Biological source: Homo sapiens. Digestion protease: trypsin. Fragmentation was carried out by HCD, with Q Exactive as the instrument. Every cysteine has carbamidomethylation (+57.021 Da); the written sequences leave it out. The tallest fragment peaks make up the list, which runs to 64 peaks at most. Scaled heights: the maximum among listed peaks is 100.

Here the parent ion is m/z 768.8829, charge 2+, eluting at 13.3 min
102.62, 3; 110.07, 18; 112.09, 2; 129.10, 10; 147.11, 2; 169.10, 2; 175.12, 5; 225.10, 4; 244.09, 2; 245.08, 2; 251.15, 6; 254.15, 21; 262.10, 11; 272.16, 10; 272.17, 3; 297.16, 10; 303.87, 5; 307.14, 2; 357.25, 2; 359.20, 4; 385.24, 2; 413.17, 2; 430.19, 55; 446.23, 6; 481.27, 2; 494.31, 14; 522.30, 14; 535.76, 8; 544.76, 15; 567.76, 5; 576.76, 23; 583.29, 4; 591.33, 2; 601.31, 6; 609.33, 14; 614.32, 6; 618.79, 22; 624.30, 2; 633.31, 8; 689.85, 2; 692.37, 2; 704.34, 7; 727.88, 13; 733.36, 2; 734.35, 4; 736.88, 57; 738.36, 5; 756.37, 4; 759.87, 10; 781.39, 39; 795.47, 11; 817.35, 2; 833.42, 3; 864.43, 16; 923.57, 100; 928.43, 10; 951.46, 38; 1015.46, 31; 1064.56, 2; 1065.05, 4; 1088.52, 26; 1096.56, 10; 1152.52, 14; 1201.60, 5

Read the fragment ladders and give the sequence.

In neutral form, the 2+ precursor at m/z 768.8829 has a mass of 1535.751 Da.

y series, read from the C-terminus, starting from water plus a proton (19.018):
y1 175.12: +156.10 = R
y2 272.17: +97.05 = P
y3 359.20: +87.03 = S
y4 446.23: +87.03 = S
y5 583.29: +137.06 = H
y7 781.39: +198.10 = possibly P + T
y8 928.43: +147.04 = M(+15.99)
y9 1015.46: +87.03 = S
y10 1152.52: +137.06 = H
Step from the final y ion to the whole peptide (MH+): 384.24 = an unresolved gap

b fragments, read from the N-terminus, starting with one proton (1.007):
b 272.16: +271.15 = an unresolved gap
b 385.24: +113.08 = L/I
b 522.30: +137.06 = H
b 609.33: +87.03 = S
b 756.37: +147.04 = M(+15.99)

The steps fix [271.15 Da]LHSM[Oxidation][198.10 Da]HSSPR, where a mass stands for residues that they leave open. Read L as L or I.

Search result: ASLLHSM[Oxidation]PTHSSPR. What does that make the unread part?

271.15: ASL, 271.153 by calculation
198.10: PT, 198.100 by calculation
Peptide mass: 1535.751 Da (calculated).

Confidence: confident
Fragment assignments:
110.07,Imm-H
112.09,Imm-R-NH3
175.12,y1
254.15,b3-H2O
272.16,b3
272.17,y2
357.25,a4
359.20,y3
385.24,b4
446.23,y4
494.31,a5
522.30,b5
544.76,y10-CH4SO++
567.76,y10-H2O++
576.76,y10++
583.29,y5
591.33,b6-H2O
609.33,b6
624.30,b12-H2O++
633.31,b12++
689.85,y12++
692.37,b7-CH4SO
733.36,y13++
736.88,p-CH4SO++
738.36,b7-H2O
756.37,b7
759.87,p-H2O++
781.39,y7
864.43,y8-CH4SO
928.43,y8
951.46,y9-CH4SO
1015.46,y9
1088.52,y10-CH4SO
1152.52,y10
1201.60,y11-CH4SO